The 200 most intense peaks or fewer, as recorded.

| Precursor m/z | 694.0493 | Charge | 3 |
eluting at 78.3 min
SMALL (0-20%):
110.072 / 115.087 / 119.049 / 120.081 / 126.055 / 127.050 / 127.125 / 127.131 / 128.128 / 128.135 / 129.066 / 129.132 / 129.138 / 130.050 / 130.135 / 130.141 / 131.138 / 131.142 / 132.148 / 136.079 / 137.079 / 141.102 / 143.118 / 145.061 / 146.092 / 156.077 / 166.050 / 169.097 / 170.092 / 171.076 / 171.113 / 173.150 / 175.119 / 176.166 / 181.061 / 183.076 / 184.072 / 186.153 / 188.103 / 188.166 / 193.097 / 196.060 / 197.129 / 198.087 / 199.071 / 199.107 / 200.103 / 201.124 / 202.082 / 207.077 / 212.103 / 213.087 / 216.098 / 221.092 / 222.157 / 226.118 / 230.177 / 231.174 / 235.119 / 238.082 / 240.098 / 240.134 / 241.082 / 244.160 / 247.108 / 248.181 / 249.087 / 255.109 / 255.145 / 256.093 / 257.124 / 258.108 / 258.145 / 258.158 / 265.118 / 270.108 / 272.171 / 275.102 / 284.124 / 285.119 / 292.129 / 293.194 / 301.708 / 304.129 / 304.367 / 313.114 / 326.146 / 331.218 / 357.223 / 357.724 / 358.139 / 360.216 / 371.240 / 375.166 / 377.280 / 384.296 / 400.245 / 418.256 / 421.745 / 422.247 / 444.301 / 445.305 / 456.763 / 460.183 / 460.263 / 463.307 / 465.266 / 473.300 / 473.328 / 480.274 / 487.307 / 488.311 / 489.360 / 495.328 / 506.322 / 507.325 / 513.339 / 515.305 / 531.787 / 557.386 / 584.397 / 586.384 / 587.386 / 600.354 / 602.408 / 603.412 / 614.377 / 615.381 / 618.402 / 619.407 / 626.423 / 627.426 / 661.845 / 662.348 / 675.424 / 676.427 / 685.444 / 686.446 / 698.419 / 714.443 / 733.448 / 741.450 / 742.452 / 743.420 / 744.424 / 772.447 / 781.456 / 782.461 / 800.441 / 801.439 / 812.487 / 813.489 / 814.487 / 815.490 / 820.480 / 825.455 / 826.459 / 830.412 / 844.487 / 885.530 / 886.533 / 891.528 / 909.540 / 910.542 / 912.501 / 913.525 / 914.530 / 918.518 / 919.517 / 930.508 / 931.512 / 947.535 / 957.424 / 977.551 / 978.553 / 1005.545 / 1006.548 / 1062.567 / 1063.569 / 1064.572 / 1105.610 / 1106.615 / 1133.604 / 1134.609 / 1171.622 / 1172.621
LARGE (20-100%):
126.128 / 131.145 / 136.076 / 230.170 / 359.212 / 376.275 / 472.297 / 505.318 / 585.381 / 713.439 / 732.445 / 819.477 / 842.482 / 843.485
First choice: (+229.16)-ELIQEYGAQSGGLEK(+229.16)
Posterior probability: 99%
Competing matches: -
PTMs: a TMT 6/10/11-plex tag on the N-terminus and a TMT 6/10/11-plex tag on K15
Elemental formula: C86[13C]8H152N20[15N]2O30
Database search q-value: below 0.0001
From protein: Epiplakin (EPPK1, P58107)
Protein positions: 1812-1826
Species: Homo sapiens
Observed mass: 2079.126 Da
Order taken from the database: none
Fragment annotation:
  126.128 tag reporter
  127.050 int SG-H2O
  127.125 tag reporter
  127.131 tag reporter
  128.128 tag reporter
  128.135 tag reporter
  129.066 int GA
  129.132 tag reporter
  129.138 tag reporter
  130.135 tag reporter
  130.141 tag reporter
  131.138 tag reporter
  131.142 tag reporter
  131.145 tag reporter
  132.148 tag reporter M+1
  136.076 Imm-Y
  137.079 Imm-Y M+1
  143.118 int GL-CO
  145.061 int SG
  171.113 int GL
  184.072 int SGG-H2O
  188.103 int QS-CO
  193.097 int YG-CO
  198.087 int QS-H2O
  200.103 int AQ
  202.082 int SGG
  216.098 int QS
  221.092 int YG
  230.170 cleaved tag
  231.174 cleaved tag M+1
  240.098 int QE-H2O
  244.160 y2-H2O^2
  257.124 int GAQ
  258.108 int QE
  292.129 int YGA
  331.218 a1
  359.212 b1
  360.216 b1 M+1
  376.275 y1
  377.280 y1 M+1
  444.301 a2
  445.305 a2 M+1
  465.266 y7-H2O^2
  472.297 b2
  473.300 b2 M+1
  487.307 y2-H2O
  488.311 y2-H2O M+1
  505.318 y2
  506.322 y2 M+1
  507.325 y2 M+2
  557.386 a3
  585.381 b3
  586.384 b3 M+1
  587.386 b3 M+2
  618.402 y3
  619.407 y3 M+1
  675.424 y4
  676.427 y4 M+1
  685.444 a4
  686.446 a4 M+1
  713.439 b4
  714.443 b4 M+1
  732.445 y5
  733.448 y5 M+1
  814.487 a5
  815.490 a5 M+1
  819.477 y6
  820.480 y6 M+1
  825.455 b5-NH3
  826.459 b5-NH3 M+1
  842.482 b5
  843.485 b5 M+1
  844.487 b5 M+2
  930.508 y7-NH3
  931.512 y7-NH3 M+1
  947.535 y7
  977.551 a6
  978.553 a6 M+1
  1005.545 b6
  1006.548 b6 M+1
  1062.567 b7
  1063.569 b7 M+1
  1064.572 b7 M+2
  1105.610 a8
  1106.615 a8 M+1
  1133.604 b8
  1134.609 b8 M+1

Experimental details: In terms of species, the sample is from Homo sapiens. Recorded for this sample: run type: fraction series; material: cells; fraction: 3. enzyme=trypsin. The spectra come from Q Exactive HF, and fragmentation was by HCD.